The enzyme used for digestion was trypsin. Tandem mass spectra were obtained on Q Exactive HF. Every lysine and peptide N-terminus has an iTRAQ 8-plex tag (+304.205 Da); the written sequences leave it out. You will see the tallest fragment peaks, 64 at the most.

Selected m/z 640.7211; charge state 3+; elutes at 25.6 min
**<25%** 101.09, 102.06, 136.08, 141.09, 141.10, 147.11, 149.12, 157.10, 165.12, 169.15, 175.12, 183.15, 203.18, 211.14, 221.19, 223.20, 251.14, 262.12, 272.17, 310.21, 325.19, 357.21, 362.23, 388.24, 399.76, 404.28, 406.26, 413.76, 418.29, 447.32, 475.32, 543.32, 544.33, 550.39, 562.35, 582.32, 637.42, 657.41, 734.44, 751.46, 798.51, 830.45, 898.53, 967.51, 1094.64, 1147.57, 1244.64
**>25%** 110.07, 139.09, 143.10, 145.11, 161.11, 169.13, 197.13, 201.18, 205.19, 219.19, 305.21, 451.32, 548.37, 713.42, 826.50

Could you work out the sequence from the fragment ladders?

The neutral mass is 1919.141 Da for the 3+ precursor at m/z 640.7211.

y series, reading in from the C-terminus, initial value water plus a proton (19.018):
y1 451.32: +432.30 = K(+304.21)
y2 550.39: +99.07 = V
y3 637.42: +87.03 = S
y4 751.46: +114.04 = N
y5 898.53: +147.07 = F
y7 1094.64: +196.11 = a gap consistent with P + V
The last y ion falls 825.51 short of MH+, which corresponds to a gap, left open

Here is the b series, read from the N-terminus and starting from a proton (1.007):
b1 406.26: +405.25 = T with the terminal +304.21
b2 543.32: +137.06 = H
b4 713.42: +170.10 = a gap consistent with A + V, or G + L/I
b5 826.50: +113.08 = L/I

Putting the steps together: TH(170.10 Da)L(196.11 Da)FNSVK. This is not a full sequence. Mass does not tell L from I, so L stands for either.

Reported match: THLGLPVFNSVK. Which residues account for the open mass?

LG weighs 170.106, for the gap of 170.10.
PV weighs 196.121, for the gap of 196.11.
Peptide mass: 1919.145 Da (calculated).

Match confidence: 99%
Peak assignments:
- 110.07: immonium H
- 272.17: b2 2+
- 305.21: whole tag
- 310.21: y3-H2O 2+
- 357.21: b4 2+
- 406.26: b1
- 413.76: b5 2+
- 451.32: y1
- 543.32: b2
- 550.39: y2
- 637.42: y3
- 713.42: b4
- 734.44: y4-NH3
- 751.46: y4
- 798.51: a5
- 826.50: b5
- 898.53: y5
- 1094.64: y7